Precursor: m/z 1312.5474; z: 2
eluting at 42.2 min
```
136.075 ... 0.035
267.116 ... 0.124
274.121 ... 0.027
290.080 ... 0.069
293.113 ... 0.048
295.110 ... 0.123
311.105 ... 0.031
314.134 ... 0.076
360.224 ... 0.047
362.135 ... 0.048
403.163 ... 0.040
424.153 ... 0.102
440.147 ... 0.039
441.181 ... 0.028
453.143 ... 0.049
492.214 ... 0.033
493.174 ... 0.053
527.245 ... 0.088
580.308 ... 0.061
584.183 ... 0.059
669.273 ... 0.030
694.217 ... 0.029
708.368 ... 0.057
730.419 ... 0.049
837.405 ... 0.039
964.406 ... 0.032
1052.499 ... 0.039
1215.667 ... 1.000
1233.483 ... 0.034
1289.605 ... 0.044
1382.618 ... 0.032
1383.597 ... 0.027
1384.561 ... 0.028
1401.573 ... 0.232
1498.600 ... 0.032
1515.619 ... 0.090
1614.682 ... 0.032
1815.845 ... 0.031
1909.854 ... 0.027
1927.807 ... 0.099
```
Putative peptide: MYEC[Carbamidomethyl]LPTDVNPTC[Trioxidation]TNEQGYNVK (85%)
Modifications: carbamidomethylation on C4 and trioxidation on C13 | Formula: C108H166N28O42S3 | Mass error: -2.8 ppm | Bonds covered: 12 of 21 | Precursor neutral mass: 2623.080 Da | Residues whose order the peaks leave open: M1-Y2, P6-D8, P11-C13, T14-N15, G18-Y19, N20-K22
Annotated peaks: 360.224 = y3 +NVK, 580.308 = y5 +GY, 708.368 = y6 +Q, 837.405 = y7 +E, 1052.499 = y9 +TN, 1401.573 = y12 +PTC[Trioxidation], 1515.619 = y13 +N, 1614.682 = y14 +V, 1927.807 = y17 +PTD, 964.406 = y17++, 295.110 = b2 +MY, 424.153 = b3 +E, 584.183 = b4 +C[Carbamidomethyl], 1383.597 = y12-H2O, 1384.561 = y12-NH3, 1498.600 = y13-NH3, 1909.854 = y17-H2O, 267.116 = a2, 274.121 = int C[Carbamidomethyl]L, 290.080 = int EC[Carbamidomethyl], 293.113 = int YE, 314.134 = int PTD, 403.163 = int EC[Carbamidomethyl]L, 453.143 = int YEC[Carbamidomethyl], 527.245 = int PTDVN, 136.075 = Y immonium

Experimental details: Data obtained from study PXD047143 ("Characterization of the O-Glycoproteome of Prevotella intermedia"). Organism(s): Prevotella intermedia ATCC 25611 = DSM 20706. Recorded for this sample: strain: ATCC 25611. Digest: trypsin. Spectra were acquired on Orbitrap Fusion Lumos.